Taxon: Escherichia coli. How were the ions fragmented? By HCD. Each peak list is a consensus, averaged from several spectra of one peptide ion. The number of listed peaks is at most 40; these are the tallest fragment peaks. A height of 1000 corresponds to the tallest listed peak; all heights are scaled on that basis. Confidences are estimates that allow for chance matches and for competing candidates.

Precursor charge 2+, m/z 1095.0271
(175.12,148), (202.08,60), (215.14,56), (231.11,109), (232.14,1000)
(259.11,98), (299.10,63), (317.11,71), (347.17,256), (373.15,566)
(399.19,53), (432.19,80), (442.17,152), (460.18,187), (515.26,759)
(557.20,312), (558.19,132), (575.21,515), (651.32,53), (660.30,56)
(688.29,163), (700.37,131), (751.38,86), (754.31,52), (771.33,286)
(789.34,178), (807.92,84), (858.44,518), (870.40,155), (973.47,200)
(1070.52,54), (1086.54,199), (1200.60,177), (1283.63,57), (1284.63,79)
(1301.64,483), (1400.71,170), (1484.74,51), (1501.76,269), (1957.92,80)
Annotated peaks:
- y1, 175.12
- y2, 232.14
- y3, 347.17
- y5, 515.26
- y7, 700.37
- y9, 858.44
- y10, 973.47
- y12, 1200.60
- y13, 1301.64
- y13(2+), 651.32
- y14, 1400.71
- y15, 1501.76
- y15(2+), 751.38
- y16(2+), 807.92
- b2, 259.11
- b3, 373.15
- b4, 460.18
- b5, 575.21
- b6, 688.29
- b7, 789.34
- b19, 1957.92
- y13-18, 1283.63
- y13-17, 1284.63
- y15-17, 1484.74
- b4-18, 442.17
- b5-18, 557.20
- b7-18, 771.33
- b8-18, 870.40
- a2, 231.11
- a4, 432.19
- a6, 660.30
- int(NS), 202.08
- int(IT), 215.14
- int(NSD-18), 299.10
- int(NSD), 317.11
Peptide call: Q[-17.0265]FNSDITVTNLDGTGKPAN[+0.9840]GR
ID confidence: almost certain
PTMs: cyclisation to pyroglutamate on Q1 and deamidation on N19
Theoretical neutral mass: 2188.0396 Da
Bonds covered: 15 of 20
Source protein: Multiphosphoryl transfer protein (fruB, P69811)